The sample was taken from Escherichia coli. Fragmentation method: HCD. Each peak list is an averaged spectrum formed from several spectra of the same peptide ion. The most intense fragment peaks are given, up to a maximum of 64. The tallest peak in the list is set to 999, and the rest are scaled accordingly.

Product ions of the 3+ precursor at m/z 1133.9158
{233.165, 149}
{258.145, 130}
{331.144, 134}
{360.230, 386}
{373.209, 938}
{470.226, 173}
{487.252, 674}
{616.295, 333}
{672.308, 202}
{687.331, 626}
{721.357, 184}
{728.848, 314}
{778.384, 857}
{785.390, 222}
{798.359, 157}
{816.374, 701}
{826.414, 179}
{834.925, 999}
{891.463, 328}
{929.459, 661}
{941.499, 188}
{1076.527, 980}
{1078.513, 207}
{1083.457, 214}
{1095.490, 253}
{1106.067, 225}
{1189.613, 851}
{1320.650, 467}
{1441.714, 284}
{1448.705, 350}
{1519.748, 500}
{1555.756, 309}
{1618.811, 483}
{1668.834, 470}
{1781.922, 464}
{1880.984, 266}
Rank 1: VIFLTGQVEDHMANLIVAQMLFLEAENPEK
Confidence in the match: 99%
Mods: none | Formula: C153H243N37O46S2 | Order taken from the database: V1-F3, L4-A13, P28-K30
Peak annotations:
{233.165, 149} <unknown>
{258.145, 130} <y2-H2O>
{331.144, 134} <AQM internal>
{360.230, 386} <b3>
{373.209, 938} <y3>
{470.226, 173} <y4-NH3>
{487.252, 674} <y4>
{616.295, 333} <y5>
{672.308, 202} <unknown>
{687.331, 626} <y6>
{721.357, 184} <b13++>
{728.848, 314} <unknown>
{778.384, 857} <b14++>
{785.390, 222} <unknown>
{798.359, 157} <y7-H2O>
{816.374, 701} <y7>
{826.414, 179} <b15-NH3++>
{834.925, 999} <b15++>
{891.463, 328} <b16++>
{929.459, 661} <y8>
{941.499, 188} <unknown>
{1076.527, 980} <y9>
{1078.513, 207} <unknown>
{1083.457, 214} <unknown>
{1095.490, 253} <unknown>
{1106.067, 225} <b20++>
{1189.613, 851} <y10>
{1320.650, 467} <y11>
{1441.714, 284} <b13>
{1448.705, 350} <y12>
{1519.748, 500} <y13>
{1555.756, 309} <b14>
{1618.811, 483} <y14>
{1668.834, 470} <b15>
{1781.922, 464} <b16>
{1880.984, 266} <b17>